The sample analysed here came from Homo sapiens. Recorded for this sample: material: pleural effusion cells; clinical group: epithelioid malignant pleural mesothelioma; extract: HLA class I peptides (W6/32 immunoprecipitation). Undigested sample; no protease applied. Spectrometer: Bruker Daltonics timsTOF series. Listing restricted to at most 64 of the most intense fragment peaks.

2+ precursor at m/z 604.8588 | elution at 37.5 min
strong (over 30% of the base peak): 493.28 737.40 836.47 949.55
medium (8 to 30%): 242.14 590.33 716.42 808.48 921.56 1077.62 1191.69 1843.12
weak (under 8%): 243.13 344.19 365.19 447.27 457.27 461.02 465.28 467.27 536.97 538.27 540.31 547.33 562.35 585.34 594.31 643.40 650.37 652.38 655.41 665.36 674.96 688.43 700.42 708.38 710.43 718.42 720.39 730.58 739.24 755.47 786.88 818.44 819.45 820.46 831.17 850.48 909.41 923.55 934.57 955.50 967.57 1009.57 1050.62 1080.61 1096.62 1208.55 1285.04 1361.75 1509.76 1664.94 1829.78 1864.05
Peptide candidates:
- KAVGHPFVIQL (0.99)
Mods: none; Formula: C58H93N15O13; Calculated mass: 1207.7077 Da; Precursor mass error: -3.9 ppm; Backbone bonds with an ion: 8 of 10; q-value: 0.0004; Species: Homo sapiens; Measured neutral mass: 1207.703 Da; Residues whose order the peaks leave open: V3-H5
Annotated peaks:
716.42,y6
1009.57,y9
1080.61,y10
493.28,b5
590.33,b6
737.40,b7
836.47,b8
949.55,b9
1077.62,b10
243.13,y2-17
720.39,b7-17
818.44,b8-18
819.45,b8-17
562.35,a6
808.48,a8
921.56,a9
344.19,internal PFV
365.19,internal AVGH
457.27,internal PFVI